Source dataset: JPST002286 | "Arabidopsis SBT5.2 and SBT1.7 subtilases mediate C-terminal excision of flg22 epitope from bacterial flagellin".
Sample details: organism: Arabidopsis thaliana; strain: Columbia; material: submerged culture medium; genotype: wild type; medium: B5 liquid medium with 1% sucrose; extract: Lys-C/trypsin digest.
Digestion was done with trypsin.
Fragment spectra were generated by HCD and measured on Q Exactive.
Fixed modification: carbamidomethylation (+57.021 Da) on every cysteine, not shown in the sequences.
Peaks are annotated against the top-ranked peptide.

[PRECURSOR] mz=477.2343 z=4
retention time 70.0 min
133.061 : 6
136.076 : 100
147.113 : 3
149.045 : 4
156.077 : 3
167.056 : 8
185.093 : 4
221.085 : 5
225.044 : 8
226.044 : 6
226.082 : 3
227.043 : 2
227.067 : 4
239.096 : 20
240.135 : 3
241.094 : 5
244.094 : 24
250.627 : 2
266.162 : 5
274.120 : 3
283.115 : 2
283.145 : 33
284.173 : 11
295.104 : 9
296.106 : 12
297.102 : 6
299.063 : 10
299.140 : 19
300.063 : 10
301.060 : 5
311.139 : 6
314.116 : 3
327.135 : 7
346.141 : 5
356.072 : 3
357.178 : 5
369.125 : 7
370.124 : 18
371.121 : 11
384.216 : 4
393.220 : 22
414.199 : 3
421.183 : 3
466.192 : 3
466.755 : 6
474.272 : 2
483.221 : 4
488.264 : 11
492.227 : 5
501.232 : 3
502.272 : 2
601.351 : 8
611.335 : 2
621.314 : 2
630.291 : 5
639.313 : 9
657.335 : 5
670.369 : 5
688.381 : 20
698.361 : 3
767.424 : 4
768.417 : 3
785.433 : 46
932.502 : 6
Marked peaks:
147.113: y1
284.173: y2
488.264: y4
601.351: y5
688.381: y6
785.433: y7
393.220: y7++
932.502: y8
466.755: y8++
244.094: b2
357.178: b3
414.199: b4
501.232: b5
266.162: y2-H2O
670.369: y6-H2O
767.424: y7-H2O
384.216: y7-H2O++
226.082: b2-H2O
227.067: b2-NH3
483.221: b5-H2O
630.291: b6-H2O
185.093: PS internal
283.145: FY-CO internal
299.140: YY-CO internal
311.139: FY internal
327.135: YY internal
136.076: imm Y
Peptide: DQIGSFYYFPSLGFHK (prob. 99%)
Modified residues: none
Intensity explained: 63%
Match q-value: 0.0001